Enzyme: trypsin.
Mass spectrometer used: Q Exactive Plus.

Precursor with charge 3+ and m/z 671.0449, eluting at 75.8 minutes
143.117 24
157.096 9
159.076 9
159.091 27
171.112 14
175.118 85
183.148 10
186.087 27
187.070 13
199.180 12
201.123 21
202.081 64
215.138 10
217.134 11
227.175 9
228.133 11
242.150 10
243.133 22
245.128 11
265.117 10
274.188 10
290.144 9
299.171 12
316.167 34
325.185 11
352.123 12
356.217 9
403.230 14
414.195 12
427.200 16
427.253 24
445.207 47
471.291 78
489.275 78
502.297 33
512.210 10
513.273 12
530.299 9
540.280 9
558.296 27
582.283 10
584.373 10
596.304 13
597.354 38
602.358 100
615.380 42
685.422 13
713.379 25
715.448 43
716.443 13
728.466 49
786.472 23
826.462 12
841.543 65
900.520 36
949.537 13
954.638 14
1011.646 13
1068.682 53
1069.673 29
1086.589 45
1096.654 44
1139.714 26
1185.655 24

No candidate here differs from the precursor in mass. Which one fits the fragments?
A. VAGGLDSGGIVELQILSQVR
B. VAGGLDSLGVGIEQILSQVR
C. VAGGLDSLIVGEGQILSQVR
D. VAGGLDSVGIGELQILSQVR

C - VAGGLDSLIVGEGQILSQVR.

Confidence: 99%
Peak annotations: a2 at 143.12; b2 at 171.11; y1 at 175.12; int AGG at 186.09; b3 at 228.13; y2 at 274.19; int GQI at 299.17; y4 at 489.28; b7-H2O at 582.28; y5 at 602.36; b8 at 713.38; y6 at 715.45; b9 at 826.46; y8 at 900.52; y10 at 1086.59; y11 at 1185.66